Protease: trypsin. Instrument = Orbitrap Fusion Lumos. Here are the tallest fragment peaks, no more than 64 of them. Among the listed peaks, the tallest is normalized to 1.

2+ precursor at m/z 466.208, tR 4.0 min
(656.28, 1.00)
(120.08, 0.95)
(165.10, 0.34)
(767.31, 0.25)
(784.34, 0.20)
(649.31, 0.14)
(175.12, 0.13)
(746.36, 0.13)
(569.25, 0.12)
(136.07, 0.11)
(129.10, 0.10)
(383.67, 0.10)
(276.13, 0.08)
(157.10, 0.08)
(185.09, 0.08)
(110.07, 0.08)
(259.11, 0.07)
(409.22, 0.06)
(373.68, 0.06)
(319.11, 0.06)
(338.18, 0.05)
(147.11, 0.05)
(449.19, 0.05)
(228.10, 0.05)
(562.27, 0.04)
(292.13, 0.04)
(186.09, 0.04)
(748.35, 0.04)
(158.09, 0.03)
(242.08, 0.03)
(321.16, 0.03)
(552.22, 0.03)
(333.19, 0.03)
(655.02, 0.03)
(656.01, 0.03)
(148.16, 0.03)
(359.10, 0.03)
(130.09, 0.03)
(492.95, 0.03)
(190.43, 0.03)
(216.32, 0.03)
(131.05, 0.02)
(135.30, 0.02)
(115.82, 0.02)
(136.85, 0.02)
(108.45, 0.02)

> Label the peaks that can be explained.
175.12,y1 +R
338.18,y2 +Y
409.22,y3 +A
569.25,y4 +C[Carbamidomethyl]
656.28,y5 +S
784.34,y6 +Q
276.13,b2 +FQ
158.09,y1-NH3
321.16,y2-NH3
552.22,y4-NH3
767.31,y6-NH3
383.67,y6-H2O 2+
259.11,b2-NH3
319.11,internal-SC[Carbamidomethyl]A
120.08,immonium F
136.07,immonium Y

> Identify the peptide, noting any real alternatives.
1. FQSC[Carbamidomethyl]AYR, probability 0.99

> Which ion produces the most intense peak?
Peak m/z 656.28 -> y5: the last 5 residues (SCAYR), charge 1+.

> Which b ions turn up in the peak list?
b2.